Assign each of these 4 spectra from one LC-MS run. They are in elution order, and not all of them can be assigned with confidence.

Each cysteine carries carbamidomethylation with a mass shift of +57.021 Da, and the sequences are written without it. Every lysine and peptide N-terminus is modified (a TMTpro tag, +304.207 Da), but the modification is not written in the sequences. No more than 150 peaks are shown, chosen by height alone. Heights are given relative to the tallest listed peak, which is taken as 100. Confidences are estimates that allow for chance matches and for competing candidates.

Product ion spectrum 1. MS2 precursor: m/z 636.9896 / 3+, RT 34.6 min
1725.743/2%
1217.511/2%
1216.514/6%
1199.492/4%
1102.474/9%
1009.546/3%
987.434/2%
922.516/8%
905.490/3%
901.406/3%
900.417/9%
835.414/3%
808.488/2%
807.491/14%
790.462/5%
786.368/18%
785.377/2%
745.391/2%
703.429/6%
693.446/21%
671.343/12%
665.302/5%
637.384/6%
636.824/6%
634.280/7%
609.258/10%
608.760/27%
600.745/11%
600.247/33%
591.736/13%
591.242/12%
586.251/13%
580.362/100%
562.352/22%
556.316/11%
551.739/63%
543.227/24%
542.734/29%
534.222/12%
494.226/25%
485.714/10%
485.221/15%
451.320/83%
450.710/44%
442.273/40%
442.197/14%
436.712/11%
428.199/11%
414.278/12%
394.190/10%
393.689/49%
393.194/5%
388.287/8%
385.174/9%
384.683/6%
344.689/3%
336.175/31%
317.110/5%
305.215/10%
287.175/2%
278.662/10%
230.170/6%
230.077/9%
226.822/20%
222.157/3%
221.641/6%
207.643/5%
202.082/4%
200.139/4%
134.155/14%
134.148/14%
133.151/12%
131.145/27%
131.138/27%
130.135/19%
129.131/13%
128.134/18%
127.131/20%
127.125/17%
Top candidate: HNDDNSDNLEK (almost certain)
Fragment ions:
y1 451.32
y2 580.36
y3 693.45
y4 807.49
y5 922.52
y6 1009.55
b1 442.27
b1++ 221.64
b2 556.32
b2++ 278.66
b3 671.34
b3++ 336.18
b4 786.37
b4++ 393.69
b5 900.42
b5++ 450.71
b6++ 494.23
b7 1102.47
b7++ 551.74
b8 1216.51
b8++ 608.76
b9++ 665.30
y2-H2O 562.35
y4-NH3 790.46
y5-NH3 905.49
b4-H2O++ 384.68
b4-NH3++ 385.17
b5-NH3++ 442.20
b6-H2O++ 485.22
b6-NH3++ 485.71
b7-H2O++ 542.73
b7-NH3++ 543.23
b8-NH3 1199.49
b8-NH3++ 600.25
a1 414.28
int. NS 202.08
int. ND 230.08
int. DNS 317.11
intact tag 305.22
tag reporter 127.13
tag reporter 127.13
tag reporter 128.13
tag reporter 129.13
tag reporter 130.14
tag reporter 131.14
tag reporter 131.15
tag reporter 133.15
tag reporter 134.15
tag reporter 134.16
b4++ isotope 394.19
b8-NH3++ isotope 600.75
b8++ isotope 609.26
y4 isotope 808.49
b8 isotope 1217.51

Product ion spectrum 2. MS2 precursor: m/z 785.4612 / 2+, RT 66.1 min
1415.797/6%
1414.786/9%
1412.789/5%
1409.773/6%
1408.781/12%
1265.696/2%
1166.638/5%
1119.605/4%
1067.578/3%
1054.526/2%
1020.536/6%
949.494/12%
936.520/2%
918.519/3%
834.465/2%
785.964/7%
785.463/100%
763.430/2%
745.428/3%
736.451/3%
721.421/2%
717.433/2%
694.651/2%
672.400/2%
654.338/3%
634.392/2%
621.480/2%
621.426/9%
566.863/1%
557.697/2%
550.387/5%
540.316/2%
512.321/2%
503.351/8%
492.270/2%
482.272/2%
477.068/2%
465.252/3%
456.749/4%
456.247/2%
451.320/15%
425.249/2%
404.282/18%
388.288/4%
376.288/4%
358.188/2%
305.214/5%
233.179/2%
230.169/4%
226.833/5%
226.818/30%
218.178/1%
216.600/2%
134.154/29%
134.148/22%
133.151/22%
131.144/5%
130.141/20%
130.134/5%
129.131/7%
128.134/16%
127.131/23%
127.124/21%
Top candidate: VVMT[Formyl]ADAVK (highly likely)
Fragment ions:
y1 451.32
y2 550.39
y3 621.43
y4 736.45
y7 1067.58
y8 1166.64
b1 404.28
b2 503.35
b3 634.39
b4 763.43
b5 834.47
b6 949.49
b7 1020.54
b8 1119.61
y6-H2O 918.52
b4-H2O 745.43
a1 376.29
precursor++ 785.46
intact tag 305.21
tag reporter 127.12
tag reporter 127.13
tag reporter 128.13
tag reporter 129.13
tag reporter 130.13
tag reporter 130.14
tag reporter 131.14
tag reporter 133.15
tag reporter 134.15
tag reporter 134.15
precursor++ isotope 785.96

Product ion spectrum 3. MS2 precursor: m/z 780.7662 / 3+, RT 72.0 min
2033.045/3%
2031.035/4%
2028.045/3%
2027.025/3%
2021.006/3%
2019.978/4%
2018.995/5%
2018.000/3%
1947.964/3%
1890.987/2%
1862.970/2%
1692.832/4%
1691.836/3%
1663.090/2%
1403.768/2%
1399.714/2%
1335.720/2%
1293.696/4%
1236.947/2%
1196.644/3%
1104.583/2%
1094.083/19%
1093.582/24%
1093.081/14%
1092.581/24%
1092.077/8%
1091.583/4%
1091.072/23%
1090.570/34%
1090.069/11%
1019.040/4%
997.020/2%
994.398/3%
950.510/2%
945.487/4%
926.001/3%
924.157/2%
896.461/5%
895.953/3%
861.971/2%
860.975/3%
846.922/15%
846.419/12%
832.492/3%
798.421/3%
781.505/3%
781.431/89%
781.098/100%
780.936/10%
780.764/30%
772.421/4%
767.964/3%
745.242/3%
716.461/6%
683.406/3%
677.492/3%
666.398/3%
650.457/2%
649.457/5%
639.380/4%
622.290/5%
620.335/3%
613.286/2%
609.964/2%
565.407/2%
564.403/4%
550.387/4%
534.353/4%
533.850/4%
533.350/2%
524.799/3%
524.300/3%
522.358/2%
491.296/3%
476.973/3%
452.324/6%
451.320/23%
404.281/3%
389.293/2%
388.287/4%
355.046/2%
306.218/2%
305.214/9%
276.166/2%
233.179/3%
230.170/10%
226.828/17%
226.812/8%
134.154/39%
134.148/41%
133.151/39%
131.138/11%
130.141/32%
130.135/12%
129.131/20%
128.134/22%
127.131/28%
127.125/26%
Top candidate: WEGITRPYSAED[Dehydrated]VVK (about even); WEGITRPYS[Dehydrated]AEDVVK (less likely); WEGITRPYSAE[Dehydrated]DVVK (less likely)
Fragment ions (first sequence):
y1 451.32
y2 550.39
y3 649.46
y8 1196.64
y9 1293.70
y13++ 860.98
b1 491.30
b2 620.34
b6++ 524.30
b12 1691.84
b12++ 846.42
b13++ 895.95
b14++ 945.49
precursor+++ 780.76
intact tag 305.21
tag reporter 127.13
tag reporter 127.13
tag reporter 128.13
tag reporter 129.13
tag reporter 130.14
tag reporter 130.14
tag reporter 131.14
tag reporter 133.15
tag reporter 134.15
tag reporter 134.15
intact tag isotope 306.22
y1 isotope 452.32
b6++ isotope 524.80
y3 isotope 650.46
b12++ isotope 846.92
b13++ isotope 896.46
b12 isotope 1692.83

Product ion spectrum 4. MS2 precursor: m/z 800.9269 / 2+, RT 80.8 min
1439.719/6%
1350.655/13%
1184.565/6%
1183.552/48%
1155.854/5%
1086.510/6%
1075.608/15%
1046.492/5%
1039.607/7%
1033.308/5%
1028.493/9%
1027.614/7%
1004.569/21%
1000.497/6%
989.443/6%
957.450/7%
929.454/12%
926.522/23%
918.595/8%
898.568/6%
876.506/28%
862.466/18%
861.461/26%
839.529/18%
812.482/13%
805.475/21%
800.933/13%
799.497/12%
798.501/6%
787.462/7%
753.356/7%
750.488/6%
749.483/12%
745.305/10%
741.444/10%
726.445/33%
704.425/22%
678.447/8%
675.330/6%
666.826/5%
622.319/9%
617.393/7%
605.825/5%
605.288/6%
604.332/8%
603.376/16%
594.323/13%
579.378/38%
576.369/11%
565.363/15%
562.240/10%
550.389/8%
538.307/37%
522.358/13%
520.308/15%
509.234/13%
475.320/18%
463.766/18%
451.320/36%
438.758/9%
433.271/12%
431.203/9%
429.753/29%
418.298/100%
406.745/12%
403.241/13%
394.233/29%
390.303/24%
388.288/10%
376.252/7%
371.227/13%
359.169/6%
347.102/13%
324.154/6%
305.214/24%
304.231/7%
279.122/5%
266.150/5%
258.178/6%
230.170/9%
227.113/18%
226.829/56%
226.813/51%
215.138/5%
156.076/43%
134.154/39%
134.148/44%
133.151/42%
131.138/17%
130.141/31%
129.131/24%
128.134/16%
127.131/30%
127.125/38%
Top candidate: LPPEANLMGFAH (almost certain)
Fragment ions:
y1 156.08
y2 227.11
y4 431.20
y5 562.24
y6 675.33
y9 989.44
y10 1086.51
y11 1183.55
b1 418.30
b4 741.44
b5 812.48
b6 926.52
b7 1039.61
a1 390.30
int. PPE 324.15
int. PPEAN 509.23
int. PPEANL 622.32
intact tag 305.21
tag reporter 127.13
tag reporter 127.13
tag reporter 128.13
tag reporter 129.13
tag reporter 130.14
tag reporter 131.14
tag reporter 133.15
tag reporter 134.15
tag reporter 134.15
y11 isotope 1184.57

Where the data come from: Enzyme: trypsin. Instrument for these spectra: Orbitrap Fusion Lumos.